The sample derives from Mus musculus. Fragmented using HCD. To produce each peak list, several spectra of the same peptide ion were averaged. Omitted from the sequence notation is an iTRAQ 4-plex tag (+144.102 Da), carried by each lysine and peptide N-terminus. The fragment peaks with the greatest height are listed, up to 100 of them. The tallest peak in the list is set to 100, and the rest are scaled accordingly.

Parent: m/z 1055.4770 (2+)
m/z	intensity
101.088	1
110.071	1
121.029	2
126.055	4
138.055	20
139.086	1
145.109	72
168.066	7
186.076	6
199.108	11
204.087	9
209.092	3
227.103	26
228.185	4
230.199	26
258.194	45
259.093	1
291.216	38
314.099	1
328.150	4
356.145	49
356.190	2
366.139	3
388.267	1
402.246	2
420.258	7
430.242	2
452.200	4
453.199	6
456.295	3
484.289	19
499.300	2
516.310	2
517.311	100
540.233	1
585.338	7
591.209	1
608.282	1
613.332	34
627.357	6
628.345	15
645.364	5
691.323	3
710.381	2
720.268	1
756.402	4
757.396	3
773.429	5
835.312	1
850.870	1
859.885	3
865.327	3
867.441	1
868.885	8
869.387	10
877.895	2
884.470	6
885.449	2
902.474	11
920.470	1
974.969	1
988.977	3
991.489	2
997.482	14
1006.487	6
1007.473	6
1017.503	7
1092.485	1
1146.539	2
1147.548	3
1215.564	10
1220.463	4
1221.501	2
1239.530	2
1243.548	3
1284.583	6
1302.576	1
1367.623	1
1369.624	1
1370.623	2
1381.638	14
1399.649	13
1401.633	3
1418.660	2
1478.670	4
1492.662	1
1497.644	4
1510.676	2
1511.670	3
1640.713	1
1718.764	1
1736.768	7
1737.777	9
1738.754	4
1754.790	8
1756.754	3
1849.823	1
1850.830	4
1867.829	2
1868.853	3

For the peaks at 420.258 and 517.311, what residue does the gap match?
With a residue mass of 97.053, proline (P) matches the gap of 97.053.

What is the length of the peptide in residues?
Peptide length = 15 residues.

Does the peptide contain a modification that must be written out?
Yes, specifically phosphorylation on S7.

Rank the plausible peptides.
LPEEPSS[Phospho]EDEQQPEK, probability 85%; alternatively LPEEPS[Phospho]SEDEQQPEK, probability 15%
The doubt is over which residue is modified.

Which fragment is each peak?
[(145.11, "intact tag"), (199.11, "PE-CO internal"), (209.09, "PE-H2O internal"), (227.10, "PE internal"), (230.20, "a1"), (258.19, "b1"), (259.09, "EE internal"), (291.22, "y1"), (356.15, "PEE internal"), (402.25, "y2-H2O"), (420.26, "y2"), (453.20, "PEEP internal"), (456.30, "a3"), (484.29, "b3"), (499.30, "y3-H2O"), (517.31, "y3"), (540.23, "PEEPS internal"), (585.34, "a4"), (608.28, "y9-H3PO4²⁺"), (613.33, "b4"), (627.36, "y4-H2O"), (628.35, "y4-NH3"), (645.36, "y4"), (710.38, "b5"), (756.40, "y5-NH3"), (757.40, "y5-NH3 iso1"), (773.43, "y5"), (877.90, "y14-H3PO4²⁺"), (885.45, "y6-NH3"), (902.47, "y6"), (1006.49, "prec-H3PO4²⁺"), (1017.50, "y7"), (1146.54, "y8"), (1215.56, "y9-H3PO4"), (1367.62, "b11-H3PO4"), (1399.65, "y11-H3PO4"), (1754.79, "y14-H3PO4")]

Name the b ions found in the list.
b1, b3, b4 and b5.